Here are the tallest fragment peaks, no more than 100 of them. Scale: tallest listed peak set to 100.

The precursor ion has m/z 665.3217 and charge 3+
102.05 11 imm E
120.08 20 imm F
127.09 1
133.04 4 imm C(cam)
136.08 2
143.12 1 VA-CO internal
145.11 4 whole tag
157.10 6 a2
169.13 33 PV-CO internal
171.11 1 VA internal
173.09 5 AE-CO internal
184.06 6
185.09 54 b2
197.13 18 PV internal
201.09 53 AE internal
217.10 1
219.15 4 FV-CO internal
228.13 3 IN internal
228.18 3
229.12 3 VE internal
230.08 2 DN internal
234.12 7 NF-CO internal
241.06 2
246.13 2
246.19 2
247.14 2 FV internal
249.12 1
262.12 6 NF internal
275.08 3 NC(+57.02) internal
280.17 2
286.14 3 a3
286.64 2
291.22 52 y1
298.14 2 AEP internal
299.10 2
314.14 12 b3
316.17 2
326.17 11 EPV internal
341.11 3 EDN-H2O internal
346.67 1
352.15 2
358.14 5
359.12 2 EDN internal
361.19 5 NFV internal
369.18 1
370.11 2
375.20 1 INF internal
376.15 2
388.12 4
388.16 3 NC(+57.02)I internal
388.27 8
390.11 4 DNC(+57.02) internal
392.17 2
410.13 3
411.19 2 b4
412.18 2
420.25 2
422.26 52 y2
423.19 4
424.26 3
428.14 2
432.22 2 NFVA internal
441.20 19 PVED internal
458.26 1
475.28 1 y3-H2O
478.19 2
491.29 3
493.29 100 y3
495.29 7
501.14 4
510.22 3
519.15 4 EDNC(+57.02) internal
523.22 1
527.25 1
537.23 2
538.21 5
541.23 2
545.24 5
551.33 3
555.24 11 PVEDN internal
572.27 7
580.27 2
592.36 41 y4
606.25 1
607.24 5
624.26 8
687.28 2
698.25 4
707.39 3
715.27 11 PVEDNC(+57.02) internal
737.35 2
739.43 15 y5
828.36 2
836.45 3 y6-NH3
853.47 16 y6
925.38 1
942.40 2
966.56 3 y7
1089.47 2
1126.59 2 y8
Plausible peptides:
1) (+42.01)-AAEPVEDNC(+57.02)INFVAMK(+144.10), 0.99
PTMs: acetylation on the N-terminus, carbamidomethylation on C9 and an iTRAQ 4-plex tag on K16
Molecular formula: C83[13C]3H136N21[15N]O28S2
Share of listed intensity explained: 80%
Protein match: Interleukin-18 (IL18, Q14116)
Organism: Homo sapiens
Measured neutral mass: 1992.943 Da
Residues whose order the peaks leave open: A1-A2, V5-N8

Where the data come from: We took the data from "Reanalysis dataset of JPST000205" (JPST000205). Taxon: Homo sapiens. iTRAQ 4-plex labelled peptides from HCT116 clones, SCX fractionation, reversed-phase LC-MS/MS on LTQ Orbitrap Velos with HCD (and CID) fragmentation. The sample: strain: HCT116; material: cells; health: colorectal cancer; itraq mix: metastatic clone (116, 117) vs non-metastatic parent clone (114, 115). enzyme=trypsin. Instrument for these spectra: LTQ Orbitrap Velos.